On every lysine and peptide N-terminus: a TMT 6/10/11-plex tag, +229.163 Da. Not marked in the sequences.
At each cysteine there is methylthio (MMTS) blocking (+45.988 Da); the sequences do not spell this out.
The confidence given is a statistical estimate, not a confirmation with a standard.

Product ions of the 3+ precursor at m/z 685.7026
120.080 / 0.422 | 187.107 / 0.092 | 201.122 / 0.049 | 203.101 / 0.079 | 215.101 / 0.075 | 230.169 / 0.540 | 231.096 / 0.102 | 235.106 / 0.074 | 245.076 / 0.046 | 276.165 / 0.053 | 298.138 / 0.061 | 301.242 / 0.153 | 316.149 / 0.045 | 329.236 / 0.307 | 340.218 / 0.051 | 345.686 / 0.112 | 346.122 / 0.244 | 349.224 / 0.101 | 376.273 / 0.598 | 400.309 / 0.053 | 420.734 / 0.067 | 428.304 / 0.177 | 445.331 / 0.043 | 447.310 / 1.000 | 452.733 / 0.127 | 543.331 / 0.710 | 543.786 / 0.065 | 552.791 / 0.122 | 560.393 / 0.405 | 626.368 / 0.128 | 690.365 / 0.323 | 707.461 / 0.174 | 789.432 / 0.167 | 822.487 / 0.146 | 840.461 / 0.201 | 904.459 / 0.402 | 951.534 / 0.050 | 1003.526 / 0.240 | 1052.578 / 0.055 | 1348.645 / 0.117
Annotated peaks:
| m/z | ion |
|---|---|
| 376.273 | y1 |
| 447.310 | y2 |
| 560.393 | y3 |
| 707.461 | y4 |
| 822.487 | y5 |
| 951.534 | y6 |
| 1052.578 | y7 |
| 329.236 | b1 |
| 428.304 | b2 |
| 543.331 | b3 |
| 690.365 | b4 |
| 789.432 | b5 |
| 904.459 | b6 |
| 1003.526 | b7 |
| 1348.645 | b10 |
| 626.368 | b4-CH4SO |
| 840.461 | b6-CH4SO |
| 301.242 | a1 |
| 400.309 | a2 |
| 187.107 | internal VD-CO |
| 201.122 | internal VT |
| 203.101 | internal TE-CO |
| 215.101 | internal VD |
| 231.096 | internal TE |
| 245.076 | internal ED |
| 298.138 | internal DVT-H2O |
| 316.149 | internal DVT |
| 346.122 | internal TED |
| 120.080 | immonium F |
| 230.169 | intact tag |
Shortlist:
* VVDM(ox)VDVTEDFLAK (near certain, 99%)
Modified residues: oxidation on M4
Molecular formula: C86[13C]8H153N17[15N]2O29S
Matched intensity: 90%
Precursor neutral mass: 2054.086 Da
Order not shown by the fragments: none

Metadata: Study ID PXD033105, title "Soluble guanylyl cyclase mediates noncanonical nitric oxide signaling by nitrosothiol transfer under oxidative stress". Organisms in this study: Mus musculus and Rattus norvegicus. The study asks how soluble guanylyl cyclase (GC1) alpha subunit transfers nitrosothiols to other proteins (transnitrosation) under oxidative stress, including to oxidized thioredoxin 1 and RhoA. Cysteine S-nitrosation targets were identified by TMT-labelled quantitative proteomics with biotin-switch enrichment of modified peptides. Proteins were digested with trypsin. Recorded on Q Exactive HF.